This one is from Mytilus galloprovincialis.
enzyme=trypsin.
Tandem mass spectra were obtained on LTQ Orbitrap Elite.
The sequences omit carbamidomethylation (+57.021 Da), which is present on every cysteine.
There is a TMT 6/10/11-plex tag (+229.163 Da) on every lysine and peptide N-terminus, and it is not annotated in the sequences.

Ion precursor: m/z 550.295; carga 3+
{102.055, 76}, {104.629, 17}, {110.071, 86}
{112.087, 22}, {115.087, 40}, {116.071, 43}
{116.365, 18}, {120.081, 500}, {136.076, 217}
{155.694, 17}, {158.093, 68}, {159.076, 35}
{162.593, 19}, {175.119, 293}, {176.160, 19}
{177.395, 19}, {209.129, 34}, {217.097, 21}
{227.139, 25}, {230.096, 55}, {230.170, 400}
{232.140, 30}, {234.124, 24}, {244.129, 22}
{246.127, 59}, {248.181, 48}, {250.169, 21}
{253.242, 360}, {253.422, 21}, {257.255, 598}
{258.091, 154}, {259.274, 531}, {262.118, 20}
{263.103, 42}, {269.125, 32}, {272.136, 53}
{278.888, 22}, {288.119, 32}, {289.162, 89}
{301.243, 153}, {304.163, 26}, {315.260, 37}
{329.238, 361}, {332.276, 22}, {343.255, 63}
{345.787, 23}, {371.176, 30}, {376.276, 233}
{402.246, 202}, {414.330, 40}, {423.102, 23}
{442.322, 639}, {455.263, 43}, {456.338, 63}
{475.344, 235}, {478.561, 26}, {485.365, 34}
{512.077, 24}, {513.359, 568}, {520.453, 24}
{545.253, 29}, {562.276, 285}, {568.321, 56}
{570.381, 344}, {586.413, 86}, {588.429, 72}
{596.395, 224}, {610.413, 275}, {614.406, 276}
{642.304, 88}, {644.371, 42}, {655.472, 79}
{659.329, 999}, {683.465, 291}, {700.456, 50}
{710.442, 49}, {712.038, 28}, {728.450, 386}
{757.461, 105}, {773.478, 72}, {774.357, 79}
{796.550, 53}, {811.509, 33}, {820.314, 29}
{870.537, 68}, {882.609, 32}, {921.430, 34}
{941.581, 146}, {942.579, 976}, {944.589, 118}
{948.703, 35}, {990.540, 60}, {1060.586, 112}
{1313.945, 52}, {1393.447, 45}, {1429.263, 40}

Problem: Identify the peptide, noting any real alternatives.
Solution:
1. VLATNFDPCLGGR - 99%

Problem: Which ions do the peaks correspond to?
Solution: R-NH3 immonium at 112.09, F immonium at 120.08, y1-NH3 at 158.09, y1 at 175.12, int(PC-CO) at 230.10, tag ion at 230.17, y2 at 232.14, int(NF-CO) at 234.12, int(PC) at 258.09, int(NF) at 262.12, int(FD) at 263.10, y3-NH3 at 272.14, y3 at 289.16, a1 at 301.24, b1 at 329.24, int(PCL) at 371.18, y4 at 402.25, a2 at 414.33, b2 at 442.32, a3 at 485.37, b3 at 513.36, y5-NH3 at 545.25, y5 at 562.28, a4 at 586.41, b4-H2O at 596.40, b4 at 614.41, y6-NH3 at 642.30, y6 at 659.33, a5 at 700.46, b5-H2O at 710.44, b5 at 728.45, y7 at 774.36, y8 at 921.43, b7 at 990.54